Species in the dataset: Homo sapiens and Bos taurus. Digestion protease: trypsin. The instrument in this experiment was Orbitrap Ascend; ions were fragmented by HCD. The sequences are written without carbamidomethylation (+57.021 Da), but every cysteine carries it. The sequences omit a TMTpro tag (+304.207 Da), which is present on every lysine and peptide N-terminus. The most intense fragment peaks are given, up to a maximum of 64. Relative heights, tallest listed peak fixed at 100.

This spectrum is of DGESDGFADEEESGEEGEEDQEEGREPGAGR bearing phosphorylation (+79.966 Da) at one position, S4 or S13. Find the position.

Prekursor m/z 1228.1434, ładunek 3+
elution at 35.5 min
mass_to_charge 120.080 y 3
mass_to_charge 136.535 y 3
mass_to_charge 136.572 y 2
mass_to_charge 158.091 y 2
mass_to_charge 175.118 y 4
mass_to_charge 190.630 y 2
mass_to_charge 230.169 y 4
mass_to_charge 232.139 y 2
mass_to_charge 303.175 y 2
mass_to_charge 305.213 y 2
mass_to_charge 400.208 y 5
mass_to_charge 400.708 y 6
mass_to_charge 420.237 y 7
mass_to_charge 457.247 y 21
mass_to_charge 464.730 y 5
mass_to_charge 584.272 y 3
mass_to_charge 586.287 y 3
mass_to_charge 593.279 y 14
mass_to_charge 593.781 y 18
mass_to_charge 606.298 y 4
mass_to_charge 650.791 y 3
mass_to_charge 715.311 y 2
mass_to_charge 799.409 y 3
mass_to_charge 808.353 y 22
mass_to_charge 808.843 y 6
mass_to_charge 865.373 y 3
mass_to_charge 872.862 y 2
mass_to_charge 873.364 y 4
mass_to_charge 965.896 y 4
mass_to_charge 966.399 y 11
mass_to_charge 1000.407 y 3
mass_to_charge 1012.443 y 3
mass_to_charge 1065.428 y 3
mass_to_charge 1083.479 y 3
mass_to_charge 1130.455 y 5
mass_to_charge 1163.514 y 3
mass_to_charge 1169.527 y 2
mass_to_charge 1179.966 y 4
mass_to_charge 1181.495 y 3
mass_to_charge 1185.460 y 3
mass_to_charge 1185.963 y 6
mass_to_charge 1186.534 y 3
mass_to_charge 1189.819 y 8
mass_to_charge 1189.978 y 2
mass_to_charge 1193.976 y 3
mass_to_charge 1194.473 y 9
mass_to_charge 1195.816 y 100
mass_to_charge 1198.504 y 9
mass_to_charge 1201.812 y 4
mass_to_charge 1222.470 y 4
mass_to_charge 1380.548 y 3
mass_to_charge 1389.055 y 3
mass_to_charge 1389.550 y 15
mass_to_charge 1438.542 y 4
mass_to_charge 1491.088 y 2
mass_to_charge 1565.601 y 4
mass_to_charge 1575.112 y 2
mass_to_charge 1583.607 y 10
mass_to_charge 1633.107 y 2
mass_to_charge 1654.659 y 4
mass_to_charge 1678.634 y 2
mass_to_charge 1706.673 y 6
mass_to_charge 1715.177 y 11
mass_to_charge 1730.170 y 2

The location is S13: DGESDGFADEEES[+79.9663]GEEGEEDQEEGREPGAGR. Modification at S13 explains b6 at 865.373, b8 at 1083.479 and b9 at 1198.504; modification at S4 does not.

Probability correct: 0.99
Fragment assignments: 120.080 imm. F | 158.091 y1-NH3 | 175.118 y1 | 232.139 y2 | 303.175 y3 | 305.213 tag ion | 400.208 y8^2 | 420.237 b1 | 457.247 y5 | 464.730 y9^2 | 584.272 y11-H2O^2 | 586.287 y6 | 593.279 y11^2 | 593.781 y11^2+i | 606.298 b3 | 650.791 y12^2 | 715.311 y13^2 | 799.409 y8 | 808.353 b5 | 865.373 b6 | 872.862 y16^2 | 873.364 y16^2+i | 965.896 y18^2 | 1000.407 y19-H3PO4^2 | 1012.443 b7 | 1083.479 b8 | 1193.976 y22-H3PO4^2 | 1198.504 b9 | 1222.470 parent-NH3^3 | 1654.659 b13-H3PO4